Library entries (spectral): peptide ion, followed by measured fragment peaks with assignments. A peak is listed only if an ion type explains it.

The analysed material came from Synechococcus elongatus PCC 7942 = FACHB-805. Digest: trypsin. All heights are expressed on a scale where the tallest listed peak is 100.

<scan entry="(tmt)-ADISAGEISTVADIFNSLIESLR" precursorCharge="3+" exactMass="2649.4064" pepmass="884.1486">
<peakList>
<Peak mz="1476.807" intensity="5" ann="y13"/>
<Peak mz="1459.750" intensity="4" ann="b13"/>
<Peak mz="1377.739" intensity="23" ann="y12"/>
<Peak mz="1306.701" intensity="17" ann="y11"/>
<Peak mz="1191.674" intensity="13" ann="y10"/>
<Peak mz="1156.605" intensity="11" ann="b10-H2O"/>
<Peak mz="1078.590" intensity="29" ann="y9"/>
<Peak mz="1073.568" intensity="5" ann="b9"/>
<Peak mz="1055.557" intensity="7" ann="b9-H2O"/>
<Peak mz="986.536" intensity="15" ann="b8"/>
<Peak mz="931.521" intensity="15" ann="y8"/>
<Peak mz="873.451" intensity="100" ann="b7"/>
<Peak mz="845.457" intensity="12" ann="a7"/>
<Peak mz="817.478" intensity="9" ann="y7"/>
<Peak mz="744.409" intensity="32" ann="b6"/>
<Peak mz="730.446" intensity="5" ann="y6"/>
<Peak mz="687.388" intensity="24" ann="b5"/>
<Peak mz="669.377" intensity="4" ann="b5-H2O"/>
<Peak mz="616.350" intensity="19" ann="b4"/>
<Peak mz="598.340" intensity="7" ann="b4-H2O"/>
<Peak mz="529.319" intensity="12" ann="b3"/>
<Peak mz="504.278" intensity="10" ann="y4"/>
<Peak mz="416.234" intensity="17" ann="b2"/>
<Peak mz="375.235" intensity="15" ann="y3"/>
<Peak mz="286.140" intensity="4" ann="int. VAD"/>
<Peak mz="258.109" intensity="4" ann="int. AGE"/>
<Peak mz="230.170" intensity="5" ann="intact tag"/>
<Peak mz="201.124" intensity="11" ann="int. IS"/>
<Peak mz="187.072" intensity="16" ann="int. GE"/>
<Peak mz="183.113" intensity="4" ann="int. IS-H2O"/>
<Peak mz="175.119" intensity="17" ann="y1"/>
<Peak mz="173.129" intensity="9" ann="int. IS-CO"/>
<Peak mz="120.081" intensity="6" ann="F immonium"/>
</peakList>
</scan>
ID confidence: very strong, 99%